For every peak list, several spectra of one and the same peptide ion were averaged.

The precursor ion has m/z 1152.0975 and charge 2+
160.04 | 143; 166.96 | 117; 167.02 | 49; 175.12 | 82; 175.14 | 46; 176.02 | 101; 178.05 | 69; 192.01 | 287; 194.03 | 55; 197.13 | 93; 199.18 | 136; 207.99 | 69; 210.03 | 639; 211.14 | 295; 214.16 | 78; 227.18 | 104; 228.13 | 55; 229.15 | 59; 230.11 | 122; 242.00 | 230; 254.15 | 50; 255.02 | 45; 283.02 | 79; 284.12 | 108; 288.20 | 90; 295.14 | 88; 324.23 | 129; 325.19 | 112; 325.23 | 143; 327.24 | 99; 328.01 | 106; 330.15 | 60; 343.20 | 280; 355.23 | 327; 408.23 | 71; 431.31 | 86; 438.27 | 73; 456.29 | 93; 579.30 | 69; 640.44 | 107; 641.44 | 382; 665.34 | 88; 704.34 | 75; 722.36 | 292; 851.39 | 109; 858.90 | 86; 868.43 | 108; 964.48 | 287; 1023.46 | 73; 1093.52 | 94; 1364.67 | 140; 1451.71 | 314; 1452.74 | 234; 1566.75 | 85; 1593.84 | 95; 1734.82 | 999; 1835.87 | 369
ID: IIAGITPADSGTLEIEGNNYVR [0.99]
Modified residues: none | Backbone bonds with an ion: 13 of 21 | Taxon: Escherichia coli | Order taken from the database: A3-G4, P7-A8, G11-L13, N18-V21
Interpreted peaks:
* 175.12 = y1
* 199.18 = a2
* 227.18 = b2
* 284.12 = internal PAD
* 327.24 = a4
* 343.20 = internal AGIT
* 355.23 = b4
* 665.34 = y5
* 722.36 = y6
* 851.39 = y7
* 858.90 = y16-H2O 2+
* 964.48 = y8
* 1093.52 = y9
* 1364.67 = y12
* 1451.71 = y13
* 1452.74 = y13 isotope
* 1566.75 = y14
* 1734.82 = y16
* 1835.87 = y17

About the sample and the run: Material from Escherichia coli was analysed. Fragmentation = HCD.